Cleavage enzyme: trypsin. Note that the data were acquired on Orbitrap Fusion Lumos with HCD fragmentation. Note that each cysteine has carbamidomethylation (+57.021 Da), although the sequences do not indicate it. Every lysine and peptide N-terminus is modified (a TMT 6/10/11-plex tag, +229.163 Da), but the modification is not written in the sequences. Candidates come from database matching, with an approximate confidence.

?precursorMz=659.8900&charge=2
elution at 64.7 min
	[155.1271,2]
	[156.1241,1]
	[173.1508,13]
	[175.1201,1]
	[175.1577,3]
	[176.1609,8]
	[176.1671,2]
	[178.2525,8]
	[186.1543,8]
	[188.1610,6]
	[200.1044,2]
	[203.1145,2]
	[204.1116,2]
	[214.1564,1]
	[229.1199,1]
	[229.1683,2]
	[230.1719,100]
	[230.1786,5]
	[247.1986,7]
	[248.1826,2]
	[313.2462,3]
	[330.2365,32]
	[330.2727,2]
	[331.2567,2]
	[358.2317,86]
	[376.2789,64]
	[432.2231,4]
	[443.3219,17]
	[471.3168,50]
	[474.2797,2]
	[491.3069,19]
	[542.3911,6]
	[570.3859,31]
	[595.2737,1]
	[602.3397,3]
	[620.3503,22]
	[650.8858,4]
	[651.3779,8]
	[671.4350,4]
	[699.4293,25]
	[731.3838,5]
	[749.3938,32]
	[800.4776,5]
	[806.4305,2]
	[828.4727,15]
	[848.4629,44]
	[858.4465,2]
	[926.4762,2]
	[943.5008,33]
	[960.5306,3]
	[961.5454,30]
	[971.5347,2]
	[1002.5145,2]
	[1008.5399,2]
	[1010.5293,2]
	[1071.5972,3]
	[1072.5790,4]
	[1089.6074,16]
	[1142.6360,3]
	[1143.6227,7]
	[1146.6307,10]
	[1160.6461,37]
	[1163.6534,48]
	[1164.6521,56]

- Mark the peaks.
  229.1199 -> VE internal | 230.1719 -> whole tag | 330.2365 -> a1+ | 358.2317 -> b1+ | 376.2789 -> y1+ | 443.3219 -> a2+ | 471.3168 -> b2+ | 474.2797 -> y2-NH3+ | 491.3069 -> y2+ | 542.3911 -> a3+ | 570.3859 -> b3+ | 602.3397 -> y3-H2O+ | 620.3503 -> y3+ | 650.8858 -> precursor-H2O++ | 651.3779 -> precursor-NH3++ | 671.4350 -> a4+ | 699.4293 -> b4+ | 731.3838 -> y4-H2O+ | 749.3938 -> y4+ | 800.4776 -> a5+ | 828.4727 -> b5+ | 848.4629 -> y5+ | 926.4762 -> b6-NH3+ | 943.5008 -> b6+ | 961.5454 -> y6+

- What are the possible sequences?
  QIVEEDK - 99%

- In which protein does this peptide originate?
  ABC transporter related (Dhaf_4551, B8FWQ4), residues 193 to 199.

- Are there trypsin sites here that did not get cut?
  It has none.

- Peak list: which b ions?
  b1, b2, b3, b4, b5 and b6.